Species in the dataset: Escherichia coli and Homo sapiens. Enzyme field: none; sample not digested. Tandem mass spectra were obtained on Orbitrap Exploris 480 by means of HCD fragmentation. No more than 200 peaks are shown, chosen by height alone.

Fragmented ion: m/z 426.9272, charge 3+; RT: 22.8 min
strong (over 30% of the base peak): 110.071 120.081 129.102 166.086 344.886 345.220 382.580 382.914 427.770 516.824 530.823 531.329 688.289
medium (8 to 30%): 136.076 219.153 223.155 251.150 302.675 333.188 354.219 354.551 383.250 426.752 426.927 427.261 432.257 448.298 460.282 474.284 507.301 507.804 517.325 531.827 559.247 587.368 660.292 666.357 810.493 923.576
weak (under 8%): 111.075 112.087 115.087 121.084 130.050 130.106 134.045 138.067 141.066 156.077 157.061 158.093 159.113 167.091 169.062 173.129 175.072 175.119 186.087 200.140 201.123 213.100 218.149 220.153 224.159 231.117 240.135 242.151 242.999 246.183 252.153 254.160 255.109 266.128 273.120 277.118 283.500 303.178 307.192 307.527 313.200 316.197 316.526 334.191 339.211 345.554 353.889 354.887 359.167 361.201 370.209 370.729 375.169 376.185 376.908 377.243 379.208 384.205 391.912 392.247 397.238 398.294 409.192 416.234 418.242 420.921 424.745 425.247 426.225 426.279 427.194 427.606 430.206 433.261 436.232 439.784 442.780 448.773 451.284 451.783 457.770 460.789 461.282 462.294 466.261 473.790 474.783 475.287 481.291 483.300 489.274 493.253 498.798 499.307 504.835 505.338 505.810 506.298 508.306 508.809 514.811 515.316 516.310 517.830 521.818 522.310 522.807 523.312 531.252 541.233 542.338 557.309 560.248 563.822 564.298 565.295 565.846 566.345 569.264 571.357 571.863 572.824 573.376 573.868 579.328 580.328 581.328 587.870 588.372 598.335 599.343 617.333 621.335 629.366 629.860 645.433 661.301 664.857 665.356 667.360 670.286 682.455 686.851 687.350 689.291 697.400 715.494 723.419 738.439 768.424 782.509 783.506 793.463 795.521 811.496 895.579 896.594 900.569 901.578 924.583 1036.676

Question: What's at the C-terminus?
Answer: Serine, i.e. S.

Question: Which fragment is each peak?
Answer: 715.494 is y6+, 900.569 is y9+, 514.811 is y10++, 571.357 is y11++, 251.150 is b2+, 379.208 is b3+, 436.232 is b4+, 493.253 is b5+, 564.298 is b6+, 424.745 is b8++, 474.284 is b9++, 530.823 is b10++, 587.368 is b11++, 201.123 is y2-H2O+, 505.810 is y10-H2O++, 506.298 is y10-NH3++, 361.201 is b3-H2O+, 416.234 is b8-NH3++, 521.818 is b10-H2O++, 522.310 is b10-NH3++, 223.155 is a2+, 420.921 is parent-H2O+++, 426.927 is parent+++, 186.087 is int. GGA, 110.071 is immonium H, 112.087 is immonium R-NH3, 111.075 is immonium H iso1, 224.159 is a2+ iso1, 252.153 is b2+ iso1, 425.247 is b8++ iso1, 427.261 is parent+++ iso1, 474.783 is b9++ iso1, 475.287 is b9++ iso2, 515.316 is y10++ iso1, 522.807 is b10-NH3++ iso1, 523.312 is b10-NH3++ iso2, 531.329 is b10++ iso1, 531.827 is b10++ iso2, 571.863 is y11++ iso1, 587.870 is b11++ iso1, 588.372 is b11++ iso2, 901.578 is y9+ iso1

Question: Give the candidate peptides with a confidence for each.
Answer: HLQGGAKRVIIS, high

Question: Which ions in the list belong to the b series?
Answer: b2, b3, b4, b5, b6, b8, b9, b10 and b11.

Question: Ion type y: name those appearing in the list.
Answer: y6, y9, y10 and y11.

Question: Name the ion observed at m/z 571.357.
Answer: m/z 571.357 represents y11++, namely the last 11 residues (LQGGAKRVIIS), charge 2+.